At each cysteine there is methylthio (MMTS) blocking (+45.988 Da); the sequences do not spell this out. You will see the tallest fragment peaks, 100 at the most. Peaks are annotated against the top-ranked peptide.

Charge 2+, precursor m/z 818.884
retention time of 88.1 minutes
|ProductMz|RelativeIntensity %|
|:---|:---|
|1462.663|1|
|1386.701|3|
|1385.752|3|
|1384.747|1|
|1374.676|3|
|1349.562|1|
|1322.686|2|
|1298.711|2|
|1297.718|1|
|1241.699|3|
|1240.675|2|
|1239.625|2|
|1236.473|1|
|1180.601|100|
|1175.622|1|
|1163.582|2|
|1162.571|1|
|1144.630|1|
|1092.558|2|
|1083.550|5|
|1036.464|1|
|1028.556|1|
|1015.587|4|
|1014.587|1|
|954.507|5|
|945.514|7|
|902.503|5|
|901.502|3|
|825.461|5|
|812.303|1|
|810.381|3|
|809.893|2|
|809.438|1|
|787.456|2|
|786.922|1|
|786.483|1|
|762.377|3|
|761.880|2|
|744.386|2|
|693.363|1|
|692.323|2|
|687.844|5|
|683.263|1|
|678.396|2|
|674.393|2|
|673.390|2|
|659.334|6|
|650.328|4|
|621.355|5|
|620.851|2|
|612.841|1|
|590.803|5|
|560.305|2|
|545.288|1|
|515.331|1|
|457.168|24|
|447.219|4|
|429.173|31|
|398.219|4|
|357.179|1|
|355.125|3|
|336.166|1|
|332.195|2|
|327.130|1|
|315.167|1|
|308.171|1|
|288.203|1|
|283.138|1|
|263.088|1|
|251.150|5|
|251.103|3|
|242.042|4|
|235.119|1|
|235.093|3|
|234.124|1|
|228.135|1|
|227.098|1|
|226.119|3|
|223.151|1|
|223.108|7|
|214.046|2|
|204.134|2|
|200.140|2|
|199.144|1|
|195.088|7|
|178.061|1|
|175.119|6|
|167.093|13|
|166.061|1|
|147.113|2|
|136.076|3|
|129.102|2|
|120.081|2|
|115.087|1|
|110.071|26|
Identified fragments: 175.119 (y1 +R), 288.203 (y2 +L), 515.331 (y4 +NL), 678.396 (y5 +Y), 825.461 (y6 +F), 954.507 (y7 +E), 1083.550 (y8 +E), 1180.601 (y9 +P), 590.803 (y9++), 659.334 (y10++ +H), 1374.676 (y11 +G), 687.844 (y11++), 744.386 (y12++ +L), 263.088 (b2 +CL), 457.168 (b4 +GH), 683.263 (b6 +PE), 812.303 (b7 +E), 1236.473 (b10 +FYN), 1349.562 (b11 +L), 1462.663 (b12 +L), 1163.582 (y9-NH3), 650.328 (y10-H2O++), 235.093 (a2), 429.173 (a4), 167.093 (int. GH-CO), 195.088 (int. GH), 200.140 (int. NL-CO), 228.135 (int. NL), 235.119 (int. HP), 308.171 (int. LGH), 110.071 (imm. H), 120.081 (imm. F), 136.076 (imm. Y)
Top candidate: CLGHPEEFYNLLR
Probability: 0.99
Molecular formula: C73H109N19O20S2; Theoretical neutral mass: 1635.7538 Da; From protein: Squalene synthase (Fdft1, Q02769); Protein positions: 6-18; Taxon: Rattus norvegicus; Neutral mass: 1635.753 Da; Order taken from the database: none
Likely interfering peptide: SYSGPQIDILIDQGK, charge 2, m/z 817.43; its peaks: 147.113 (y1), 204.134 (y2), 251.103 (b2), 332.195 (y3), 447.219 (y4), 560.305 (y5), 673.390 (y6), 901.502 (y8), 1014.587 (y9)

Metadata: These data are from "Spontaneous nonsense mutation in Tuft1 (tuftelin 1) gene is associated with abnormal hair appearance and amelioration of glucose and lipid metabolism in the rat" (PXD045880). The sample comes from Rattus norvegicus. Recorded for this sample: strain: BXH6 recombinant inbred; material: liver; genotype: Tuft1 nonsense mutant. Protease used: trypsin. The mass spectrometer used was Orbitrap Exploris 480, with HCD as the fragmentation method.